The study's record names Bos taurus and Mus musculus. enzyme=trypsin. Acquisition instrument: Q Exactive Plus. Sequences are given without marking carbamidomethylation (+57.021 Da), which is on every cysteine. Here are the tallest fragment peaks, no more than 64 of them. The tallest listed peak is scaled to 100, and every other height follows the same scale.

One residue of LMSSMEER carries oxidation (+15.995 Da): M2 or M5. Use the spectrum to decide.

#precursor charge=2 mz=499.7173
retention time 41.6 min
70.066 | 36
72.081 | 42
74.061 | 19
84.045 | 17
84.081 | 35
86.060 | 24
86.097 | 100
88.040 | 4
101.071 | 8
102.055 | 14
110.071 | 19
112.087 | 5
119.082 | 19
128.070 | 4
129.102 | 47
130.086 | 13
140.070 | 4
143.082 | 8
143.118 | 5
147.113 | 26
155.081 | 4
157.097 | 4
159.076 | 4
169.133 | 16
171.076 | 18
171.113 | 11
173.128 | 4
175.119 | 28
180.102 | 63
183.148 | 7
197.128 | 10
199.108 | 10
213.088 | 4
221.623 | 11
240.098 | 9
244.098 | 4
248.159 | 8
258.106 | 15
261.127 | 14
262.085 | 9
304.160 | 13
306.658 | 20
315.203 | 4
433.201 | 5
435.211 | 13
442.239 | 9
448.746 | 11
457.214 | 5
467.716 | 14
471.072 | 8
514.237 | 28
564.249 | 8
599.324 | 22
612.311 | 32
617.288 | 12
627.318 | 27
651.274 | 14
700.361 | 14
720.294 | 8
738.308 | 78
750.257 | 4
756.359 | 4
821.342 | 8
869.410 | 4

The residue carrying it is M2: LM[Oxidation]SSMEER. With the modification on M2 there is a fit to b2 at 261.127, y5 at 651.274 and y6 at 738.308; with it on M5 there is not.

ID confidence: near certain, 99%
What each peak is: 86.097 imm L/I; 738.308 y6; 175.119 y1; 84.045 imm E-H2O; 261.127 b2; 467.716 parent-CH4SO 2+; 102.055 imm E; 651.274 y5; 304.160 y2; 197.128 b2-CH4SO; 821.342 y7-CH4SO; 720.294 y6-H2O; 564.249 y4; 112.087 imm R-NH3; 433.201 y3